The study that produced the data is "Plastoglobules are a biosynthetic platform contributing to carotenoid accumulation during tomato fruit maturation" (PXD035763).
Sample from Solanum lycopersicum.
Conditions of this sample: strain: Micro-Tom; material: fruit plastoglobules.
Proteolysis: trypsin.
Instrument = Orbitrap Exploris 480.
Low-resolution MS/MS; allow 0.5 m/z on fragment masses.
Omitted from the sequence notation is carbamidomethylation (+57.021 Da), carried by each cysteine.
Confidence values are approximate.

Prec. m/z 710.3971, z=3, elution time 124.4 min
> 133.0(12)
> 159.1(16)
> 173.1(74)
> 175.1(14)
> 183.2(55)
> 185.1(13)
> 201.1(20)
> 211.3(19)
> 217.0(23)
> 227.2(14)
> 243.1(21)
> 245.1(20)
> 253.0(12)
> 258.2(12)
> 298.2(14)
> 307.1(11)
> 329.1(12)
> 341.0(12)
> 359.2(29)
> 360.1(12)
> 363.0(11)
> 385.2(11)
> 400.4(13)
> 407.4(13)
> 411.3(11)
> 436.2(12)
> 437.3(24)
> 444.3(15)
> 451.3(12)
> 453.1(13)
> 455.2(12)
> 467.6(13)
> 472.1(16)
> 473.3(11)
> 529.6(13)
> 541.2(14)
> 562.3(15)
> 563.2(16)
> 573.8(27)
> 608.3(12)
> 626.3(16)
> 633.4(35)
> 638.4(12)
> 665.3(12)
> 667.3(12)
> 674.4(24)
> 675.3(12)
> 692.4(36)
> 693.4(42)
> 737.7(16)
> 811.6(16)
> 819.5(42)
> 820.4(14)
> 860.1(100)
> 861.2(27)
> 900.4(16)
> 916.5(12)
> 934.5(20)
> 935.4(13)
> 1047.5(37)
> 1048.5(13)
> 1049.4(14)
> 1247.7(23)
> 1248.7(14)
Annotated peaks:
- imm(W), 159.1
- a2, 173.1
- b2-H2O, 183.2
- b2, 201.1
- b3, 298.2
- b4, 411.3
- y5, 562.3
- y6, 633.4
- y14^2, 811.6
- y7, 819.5
- y7+i, 820.4
- y15^2, 860.1
- y16^2 or y8-H2O, 916.5
- y8, 934.5
- y8+i, 935.4
- y9, 1047.5
- y9+i, 1048.5
- y11, 1247.7
- y11+i, 1248.7
Best candidate: TVPLPFNLSILDWAASTRK [high, 99%]
Formula: C99H157N25O27; Calculated monoisotopic mass: 2128.1681 Da; Mass error: +0.7 ppm; Bonds covered: 10 of 18; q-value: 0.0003; Source protein: Uncharacterized protein (A0A3Q7IQP8); Position in protein: 330-348; Observed mass: 2128.169 Da